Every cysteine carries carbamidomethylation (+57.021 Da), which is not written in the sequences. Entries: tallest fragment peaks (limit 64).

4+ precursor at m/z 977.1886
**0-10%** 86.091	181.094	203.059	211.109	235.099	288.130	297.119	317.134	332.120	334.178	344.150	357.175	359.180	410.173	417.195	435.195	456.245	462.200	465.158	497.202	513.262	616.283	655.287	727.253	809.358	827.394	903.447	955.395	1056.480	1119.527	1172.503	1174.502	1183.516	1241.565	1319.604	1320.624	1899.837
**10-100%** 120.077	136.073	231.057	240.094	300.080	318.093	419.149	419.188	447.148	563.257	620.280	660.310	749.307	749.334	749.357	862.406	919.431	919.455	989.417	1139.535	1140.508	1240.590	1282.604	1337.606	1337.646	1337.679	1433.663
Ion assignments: y3 +MER (435.195), y5 +GA (563.257), y6 +G (620.280), y7 +E (749.334), y8 +L (862.406), y9 +G (919.431), y11 +YG (1139.535), y13 +PT (1337.606), b2 +DD (231.057), b3 +S (318.093), b4 +F (465.158), b6 +FD (727.253), b15(2+) (955.395), y3-H2O (417.195), y13-H2O (1319.604), y13-H2O(2+) (660.310), b3-H2O (300.080), b4-H2O (447.148), b19-NH3(2+) (1174.502), internal-VQE (357.175), internal-PTYG (419.188), internal-VVQE (456.245), internal-QEGF (462.200), internal-DSFF (497.202), imm(Y) (136.073)
Putative peptide: DDSFFDVYTECRTLCVVQEGFPTYGGLEGGAMER
Match probability: 0.90
Monoisotopic mass: 3904.7019 Da
Precursor mass error: +6.0 ppm
Matched intensity: 56%
Bonds covered: 13 of 33
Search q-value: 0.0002
Protein match: Tryptophanase (tnaA, Q8XB34)
Protein positions: 284-317
Organism: Escherichia coli
Neutral mass: 3904.725 Da

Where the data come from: Sample origin: Escherichia coli. Conditions of this sample: extract: phosphopeptide enrichment. Protease for the digest: trypsin. The mass spectrometer used for acquisition was TripleTOF 5600.